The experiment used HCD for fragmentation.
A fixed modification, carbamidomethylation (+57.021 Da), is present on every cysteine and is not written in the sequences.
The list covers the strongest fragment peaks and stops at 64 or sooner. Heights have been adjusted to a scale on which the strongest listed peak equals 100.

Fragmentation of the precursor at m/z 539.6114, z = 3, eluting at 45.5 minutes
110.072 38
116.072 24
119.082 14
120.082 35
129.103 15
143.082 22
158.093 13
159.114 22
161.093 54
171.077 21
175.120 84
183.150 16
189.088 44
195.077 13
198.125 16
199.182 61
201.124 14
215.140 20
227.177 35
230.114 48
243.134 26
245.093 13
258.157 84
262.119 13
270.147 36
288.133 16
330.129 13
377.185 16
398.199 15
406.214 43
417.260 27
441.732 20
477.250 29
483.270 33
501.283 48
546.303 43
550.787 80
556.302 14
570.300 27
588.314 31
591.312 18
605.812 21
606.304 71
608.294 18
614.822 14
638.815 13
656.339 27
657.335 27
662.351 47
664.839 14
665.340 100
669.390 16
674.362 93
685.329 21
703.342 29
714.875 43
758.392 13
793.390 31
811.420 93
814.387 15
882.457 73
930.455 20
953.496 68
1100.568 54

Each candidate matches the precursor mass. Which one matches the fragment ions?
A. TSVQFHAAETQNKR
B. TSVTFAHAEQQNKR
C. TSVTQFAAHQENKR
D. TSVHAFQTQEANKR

The answer is C.

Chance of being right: 99%
Matched peaks: 175.120 y1, 417.260 y3, 546.303 y4, 674.362 y5, 811.420 y6, 406.214 y6++, 882.457 y7, 441.732 y7++, 953.496 y8, 477.250 y8++, 1100.568 y9, 550.787 y9++, 614.822 y10++, 665.340 y11++, 714.875 y12++, 758.392 y13++, 189.088 b2, 158.093 y1-NH3, 657.335 y5-NH3, 605.812 y10-H2O++, 606.304 y10-NH3++, 171.077 b2-H2O, 270.147 b3-H2O, 161.093 a2, 143.082 AA internal, 201.124 VT internal, 230.114 TQ internal, 377.185 TQF internal, 110.072 Imm-H, 120.082 Imm-F